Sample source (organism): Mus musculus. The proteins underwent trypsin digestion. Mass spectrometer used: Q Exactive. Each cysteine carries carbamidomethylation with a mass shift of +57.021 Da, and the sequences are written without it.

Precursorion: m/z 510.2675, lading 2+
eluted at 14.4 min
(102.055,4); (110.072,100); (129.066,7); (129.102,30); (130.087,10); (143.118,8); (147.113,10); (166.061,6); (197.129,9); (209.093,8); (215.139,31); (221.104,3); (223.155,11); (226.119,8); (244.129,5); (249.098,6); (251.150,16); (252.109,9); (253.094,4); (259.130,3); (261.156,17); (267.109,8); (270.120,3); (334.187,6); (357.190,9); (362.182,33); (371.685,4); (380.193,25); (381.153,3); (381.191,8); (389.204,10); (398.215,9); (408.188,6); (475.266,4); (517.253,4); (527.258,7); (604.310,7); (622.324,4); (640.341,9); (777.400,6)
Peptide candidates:
* EIHLEHNK (99%)
Modifications: none | Formula: C44H70N14O14 | Mass error: +0.8 ppm | Precursor neutral mass: 1018.520 Da | Residues whose order the peaks leave open: E1-I2
What each peak is:
a_1 102.055
imm. H 110.072
y_1-H2O 129.102
y_1-NH3 130.087
y_1 147.113
a_2 215.139
internal-IH-CO 223.155
y_2-NH3 244.129
internal-EH-H2O 249.098
internal-IH 251.150
internal-HN 252.109
y_2 261.156
internal-EH 267.109
b_3-H2O 362.182
b_3 380.193
internal-EHN 381.153
y_3-NH3 381.191
y_6 2+ 389.204
y_3 398.215
b_4-H2O 475.266
internal-HLEH 517.253
y_4 527.258
b_5-H2O 604.310
b_5 622.324
y_5 640.341
y_6 777.400